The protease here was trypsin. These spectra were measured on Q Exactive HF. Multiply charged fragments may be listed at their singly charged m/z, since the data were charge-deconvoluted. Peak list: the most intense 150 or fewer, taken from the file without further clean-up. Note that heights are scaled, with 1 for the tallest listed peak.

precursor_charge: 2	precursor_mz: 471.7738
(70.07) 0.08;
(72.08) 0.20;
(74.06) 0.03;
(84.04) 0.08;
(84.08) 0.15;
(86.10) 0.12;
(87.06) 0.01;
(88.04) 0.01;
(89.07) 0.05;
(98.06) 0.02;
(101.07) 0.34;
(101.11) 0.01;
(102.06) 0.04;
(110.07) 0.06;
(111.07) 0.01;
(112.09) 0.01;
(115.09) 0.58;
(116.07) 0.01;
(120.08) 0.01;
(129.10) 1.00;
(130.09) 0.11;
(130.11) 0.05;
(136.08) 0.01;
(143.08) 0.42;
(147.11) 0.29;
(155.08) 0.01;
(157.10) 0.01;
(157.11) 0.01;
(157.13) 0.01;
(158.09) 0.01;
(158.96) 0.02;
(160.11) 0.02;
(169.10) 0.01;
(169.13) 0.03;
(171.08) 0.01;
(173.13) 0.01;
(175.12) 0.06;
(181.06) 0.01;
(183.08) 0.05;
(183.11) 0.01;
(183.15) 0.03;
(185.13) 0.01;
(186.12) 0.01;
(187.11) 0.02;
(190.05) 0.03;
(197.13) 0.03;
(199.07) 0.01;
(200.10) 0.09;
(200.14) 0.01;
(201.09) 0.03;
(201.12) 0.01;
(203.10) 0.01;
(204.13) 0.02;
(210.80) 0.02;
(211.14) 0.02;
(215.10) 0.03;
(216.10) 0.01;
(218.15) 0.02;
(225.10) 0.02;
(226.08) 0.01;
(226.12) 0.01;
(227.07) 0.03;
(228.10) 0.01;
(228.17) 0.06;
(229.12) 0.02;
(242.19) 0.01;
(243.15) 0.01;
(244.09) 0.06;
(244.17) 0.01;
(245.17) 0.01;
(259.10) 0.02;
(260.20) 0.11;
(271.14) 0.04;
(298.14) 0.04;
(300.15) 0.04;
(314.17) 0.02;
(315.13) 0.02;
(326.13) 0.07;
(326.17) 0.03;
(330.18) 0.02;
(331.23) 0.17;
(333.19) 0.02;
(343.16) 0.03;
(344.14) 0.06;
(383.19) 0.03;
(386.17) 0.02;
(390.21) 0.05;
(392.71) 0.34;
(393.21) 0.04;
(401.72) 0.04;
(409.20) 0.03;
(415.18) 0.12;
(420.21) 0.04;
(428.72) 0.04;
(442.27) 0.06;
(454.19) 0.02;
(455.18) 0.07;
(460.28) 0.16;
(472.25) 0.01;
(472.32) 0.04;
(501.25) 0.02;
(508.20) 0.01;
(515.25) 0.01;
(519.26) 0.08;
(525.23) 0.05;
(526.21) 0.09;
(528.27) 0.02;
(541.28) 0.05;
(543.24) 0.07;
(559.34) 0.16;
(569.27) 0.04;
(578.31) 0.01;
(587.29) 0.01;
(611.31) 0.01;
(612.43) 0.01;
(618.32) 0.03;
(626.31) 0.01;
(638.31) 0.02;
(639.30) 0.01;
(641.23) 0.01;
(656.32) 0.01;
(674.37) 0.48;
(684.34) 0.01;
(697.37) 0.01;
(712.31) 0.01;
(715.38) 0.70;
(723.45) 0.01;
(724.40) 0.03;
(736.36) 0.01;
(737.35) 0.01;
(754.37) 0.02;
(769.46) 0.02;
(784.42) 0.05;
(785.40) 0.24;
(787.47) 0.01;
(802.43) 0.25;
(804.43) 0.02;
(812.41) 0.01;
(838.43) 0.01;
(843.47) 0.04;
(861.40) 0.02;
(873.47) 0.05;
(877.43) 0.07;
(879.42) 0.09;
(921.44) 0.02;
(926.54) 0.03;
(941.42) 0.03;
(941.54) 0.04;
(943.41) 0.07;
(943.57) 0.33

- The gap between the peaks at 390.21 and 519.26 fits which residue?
  The interval measures 129.05 and matches glutamate (E), residue mass 129.04.

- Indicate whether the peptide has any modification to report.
  No, none.

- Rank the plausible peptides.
  VKPVEGWK
Confidence: 0.99

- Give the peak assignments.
  70.07	imm P
72.08	imm V
84.04	imm E-H2O
84.08	imm K-NH3
101.11	imm K
102.06	imm E
129.10	y1-H2O
130.09	y1-NH3
130.11	y1-H2O iso1
147.11	y1
204.13	b4-NH3^2
211.14	b2-NH3
228.17	b2
333.19	y2
390.21	y3
501.25	y4-H2O
519.26	y4
618.32	y5
697.37	y6-H2O
715.38	y6
843.47	y7

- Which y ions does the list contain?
  y1, y2, y3, y4, y5, y6 and y7.